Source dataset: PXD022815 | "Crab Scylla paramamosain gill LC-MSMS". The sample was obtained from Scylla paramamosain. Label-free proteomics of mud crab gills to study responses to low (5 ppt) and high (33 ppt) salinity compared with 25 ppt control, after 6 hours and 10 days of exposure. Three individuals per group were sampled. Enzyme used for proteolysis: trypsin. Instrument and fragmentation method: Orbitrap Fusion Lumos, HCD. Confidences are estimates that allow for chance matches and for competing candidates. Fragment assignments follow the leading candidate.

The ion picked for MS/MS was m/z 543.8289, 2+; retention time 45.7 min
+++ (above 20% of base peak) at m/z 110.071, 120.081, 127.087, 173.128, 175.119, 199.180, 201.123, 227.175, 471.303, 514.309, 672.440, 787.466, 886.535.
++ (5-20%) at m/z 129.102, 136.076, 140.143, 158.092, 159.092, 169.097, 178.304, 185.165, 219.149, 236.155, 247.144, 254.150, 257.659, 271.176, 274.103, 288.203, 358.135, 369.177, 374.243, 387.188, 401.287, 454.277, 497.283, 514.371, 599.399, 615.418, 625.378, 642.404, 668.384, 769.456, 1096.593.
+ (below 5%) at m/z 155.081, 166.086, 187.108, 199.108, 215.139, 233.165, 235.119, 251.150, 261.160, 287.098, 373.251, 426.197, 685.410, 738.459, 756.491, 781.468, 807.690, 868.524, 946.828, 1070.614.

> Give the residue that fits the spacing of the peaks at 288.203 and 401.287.
A difference of 113.084 is observed; it matches leucine or isoleucine (L/I), residue mass 113.084.

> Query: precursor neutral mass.
In daltons, 1085.643, from (m/z − 1.00728) × 2.

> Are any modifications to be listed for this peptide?
No, there is none to report.

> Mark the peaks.
mz,ion
158.09,y1-NH3
173.13,a2
175.12,y1
199.18,int(LI-CO)
201.12,b2
215.14,int(TL)
227.18,int(LI)
271.18,y2-NH3
274.10,int(DGT)
288.20,y2
387.19,int(DGTL)
401.29,y3
514.37,y4
615.42,y5
672.44,y6
769.46,y7-H2O
787.47,y7
868.52,y8-H2O
886.54,y8

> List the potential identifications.
1. SLVDGTLILR (0.99)